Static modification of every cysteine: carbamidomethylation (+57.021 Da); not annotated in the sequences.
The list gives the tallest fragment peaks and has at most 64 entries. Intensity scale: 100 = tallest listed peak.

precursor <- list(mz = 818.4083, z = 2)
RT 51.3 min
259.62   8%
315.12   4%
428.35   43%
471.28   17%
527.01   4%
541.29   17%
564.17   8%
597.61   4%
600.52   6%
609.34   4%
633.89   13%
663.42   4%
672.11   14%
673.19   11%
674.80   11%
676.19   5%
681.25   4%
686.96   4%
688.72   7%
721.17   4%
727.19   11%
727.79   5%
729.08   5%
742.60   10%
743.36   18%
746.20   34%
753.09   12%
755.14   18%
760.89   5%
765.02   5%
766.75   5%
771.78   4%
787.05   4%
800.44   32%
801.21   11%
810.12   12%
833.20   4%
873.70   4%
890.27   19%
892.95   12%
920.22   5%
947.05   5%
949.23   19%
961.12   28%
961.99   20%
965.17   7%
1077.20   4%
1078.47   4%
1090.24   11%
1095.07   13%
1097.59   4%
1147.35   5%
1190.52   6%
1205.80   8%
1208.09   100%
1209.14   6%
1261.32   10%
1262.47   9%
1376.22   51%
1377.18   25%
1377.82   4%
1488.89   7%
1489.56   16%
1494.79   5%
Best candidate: MQN(+0.98)GGWAFAMIPAIK, moderate, 80%; other, very low, 20%
Assignments: 428.35: y4+, 541.29: y5+, 672.11: y6+, 674.80: b6+, 688.72: y13++, 729.08: b7-NH3+, 743.36: y7+, 746.20: b7+, 753.09: y14++, 810.12: parent-NH3++, 890.27: y8+, 892.95: b8+, 947.05: b9-NH3+, 961.12: y9+, 961.99: y9+ iso1, 1077.20: b10-H2O+, 1095.07: b10+, 1147.35: y10+, 1208.09: b11+, 1209.14: b11+ iso1, 1261.32: y12+, 1262.47: y12+ iso1, 1376.22: b13+ or y13+, 1489.56: b14+

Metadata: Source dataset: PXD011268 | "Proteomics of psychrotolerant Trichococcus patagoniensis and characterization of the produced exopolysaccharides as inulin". Organism: Trichococcus patagoniensis. Experimental condition: strain: DSM 18806T; material: cells; treatment: growth at 30 °C; extract: French press lysate, in-gel tryptic digest; fraction: gel slice c. enzyme=trypsin. Instrument: LTQ Orbitrap (fragmentation by CID). Fragments were measured at unit resolution, so match them within 0.5 m/z.